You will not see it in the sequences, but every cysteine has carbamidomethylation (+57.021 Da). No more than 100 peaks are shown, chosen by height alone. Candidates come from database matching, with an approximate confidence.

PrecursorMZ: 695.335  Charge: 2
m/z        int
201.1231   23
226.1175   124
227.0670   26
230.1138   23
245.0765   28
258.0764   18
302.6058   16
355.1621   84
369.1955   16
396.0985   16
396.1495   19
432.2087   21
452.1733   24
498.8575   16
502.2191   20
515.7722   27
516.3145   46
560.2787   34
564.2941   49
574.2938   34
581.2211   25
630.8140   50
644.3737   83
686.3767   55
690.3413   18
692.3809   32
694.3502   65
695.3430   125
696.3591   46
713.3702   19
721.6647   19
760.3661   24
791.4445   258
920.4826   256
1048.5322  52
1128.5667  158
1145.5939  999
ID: EDPQEFQELVR
How sure: almost certain
Alternatives: none in contention
Modified residues: none; Chemical formula: C60H92N16O22; Cleavages seen: 7 of 10; Precursor neutral mass: 1388.655 Da
Interpreted peaks:
226.1175,internal PQ
227.0670,b2-18
245.0765,b2
355.1621,internal PQE
452.1733,b4-18
515.7722,y8-18(2+)
516.3145,y4
564.2941,y9-18(2+)
581.2211,b5-18
630.8140,y10(2+)
644.3737,y5
791.4445,y6
920.4826,y7
1048.5322,y8
1128.5667,y9-17
1145.5939,y9

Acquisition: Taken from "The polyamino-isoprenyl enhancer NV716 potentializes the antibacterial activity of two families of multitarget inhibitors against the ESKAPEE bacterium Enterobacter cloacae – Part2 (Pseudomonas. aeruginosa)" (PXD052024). Species: Pseudomonas aeruginosa BWHPSA046. Experimental condition: strain: PAO1; material: total cell lysate; extract: streptavidin enrichment of desthiobiotin-clicked proteins. The proteins were cleaved with trypsin. What were the spectra measured on? Q Exactive Plus. The peak lists were processed by MaxQuant, which moves fragments of known charge to their 1+ m/z.